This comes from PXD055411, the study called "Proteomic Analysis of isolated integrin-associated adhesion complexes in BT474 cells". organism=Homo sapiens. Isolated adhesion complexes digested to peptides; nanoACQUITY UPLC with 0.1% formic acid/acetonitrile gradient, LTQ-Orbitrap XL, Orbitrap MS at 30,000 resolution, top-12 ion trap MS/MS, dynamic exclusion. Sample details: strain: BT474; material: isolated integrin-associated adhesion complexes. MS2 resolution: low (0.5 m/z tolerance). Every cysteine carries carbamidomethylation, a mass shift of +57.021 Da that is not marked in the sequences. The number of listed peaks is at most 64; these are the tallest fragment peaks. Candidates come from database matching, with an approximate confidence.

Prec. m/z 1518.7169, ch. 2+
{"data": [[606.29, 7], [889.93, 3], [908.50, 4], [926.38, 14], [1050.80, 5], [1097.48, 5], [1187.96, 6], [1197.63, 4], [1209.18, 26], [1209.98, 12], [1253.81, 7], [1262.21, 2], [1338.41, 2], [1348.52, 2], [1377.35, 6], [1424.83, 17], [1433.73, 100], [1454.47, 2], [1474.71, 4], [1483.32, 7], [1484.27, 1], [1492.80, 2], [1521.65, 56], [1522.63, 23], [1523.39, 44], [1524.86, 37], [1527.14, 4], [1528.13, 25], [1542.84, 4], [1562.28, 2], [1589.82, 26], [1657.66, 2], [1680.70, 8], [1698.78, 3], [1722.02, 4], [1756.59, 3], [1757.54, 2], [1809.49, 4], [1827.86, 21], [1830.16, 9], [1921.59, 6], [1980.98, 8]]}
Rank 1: none found
Measured neutral mass: 3035.419 Da